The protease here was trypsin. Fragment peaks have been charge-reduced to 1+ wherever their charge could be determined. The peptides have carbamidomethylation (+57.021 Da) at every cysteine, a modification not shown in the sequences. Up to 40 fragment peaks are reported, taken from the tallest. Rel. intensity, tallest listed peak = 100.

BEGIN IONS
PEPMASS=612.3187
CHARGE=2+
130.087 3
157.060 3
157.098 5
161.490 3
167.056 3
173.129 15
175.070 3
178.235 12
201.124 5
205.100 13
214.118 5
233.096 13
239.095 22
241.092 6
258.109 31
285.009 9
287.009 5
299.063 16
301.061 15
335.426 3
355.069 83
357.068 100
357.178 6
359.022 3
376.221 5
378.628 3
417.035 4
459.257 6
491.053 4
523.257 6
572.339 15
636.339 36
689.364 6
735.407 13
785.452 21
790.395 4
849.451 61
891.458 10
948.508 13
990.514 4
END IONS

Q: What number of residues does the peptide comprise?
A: 11 amino acid residues.

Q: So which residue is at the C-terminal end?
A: Lysine (K)

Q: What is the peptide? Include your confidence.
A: SSTVNVLM[+15.9949]QTK
Estimated confidence: confident

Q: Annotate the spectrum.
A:
m/z 376.221: y3 +QTK
m/z 523.257: y4 +M[+15.9949]
m/z 636.339: y5 +L
m/z 735.407: y6 +V
m/z 849.451: y7 +N
m/z 948.508: y8 +V
m/z 175.070: b2 +SS
m/z 130.087: y1-NH3
m/z 459.257: y4-CH4SO
m/z 572.339: y5-CH4SO
m/z 785.452: y7-CH4SO
m/z 157.060: b2-H2O
m/z 258.109: b3-H2O
m/z 357.178: b4-H2O

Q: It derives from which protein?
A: Large subunit GTPase 1 homolog (LOC113501394, A0A7E5WC82, Trichoplusia ni), residues 604 to 614; it is shared, with other genes numbering 1.

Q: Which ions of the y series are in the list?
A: y3, y4, y5, y6, y7 and y8.